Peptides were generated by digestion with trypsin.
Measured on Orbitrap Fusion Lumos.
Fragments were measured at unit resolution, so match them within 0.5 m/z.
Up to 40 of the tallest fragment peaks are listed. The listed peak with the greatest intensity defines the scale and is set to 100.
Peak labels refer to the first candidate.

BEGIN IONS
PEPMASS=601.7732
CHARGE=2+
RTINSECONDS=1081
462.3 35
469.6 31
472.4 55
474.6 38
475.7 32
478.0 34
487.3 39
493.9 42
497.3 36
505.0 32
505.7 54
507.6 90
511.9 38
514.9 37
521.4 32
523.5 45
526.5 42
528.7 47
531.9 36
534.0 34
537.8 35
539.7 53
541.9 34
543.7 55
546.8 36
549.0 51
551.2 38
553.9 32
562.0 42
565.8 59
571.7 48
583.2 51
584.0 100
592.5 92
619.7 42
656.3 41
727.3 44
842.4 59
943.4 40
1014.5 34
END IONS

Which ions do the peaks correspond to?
[(592.5, "precursor-H2O++"), (842.4, "y8+"), (472.4, "y9++"), (727.3, "y7+"), (656.3, "y6+"), (943.4, "y9+"), (462.3, "y4+"), (1014.5, "y10+")]

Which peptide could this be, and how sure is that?
TSATDAGHATDR, probability 0.99

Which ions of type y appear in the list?
y4, y6, y7, y8, y9 and y10.

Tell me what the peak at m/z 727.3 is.
m/z 727.3 is assigned as y7+, that is, the last 7 residues (AGHATDR), charge 1+.

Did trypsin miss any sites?
It has none.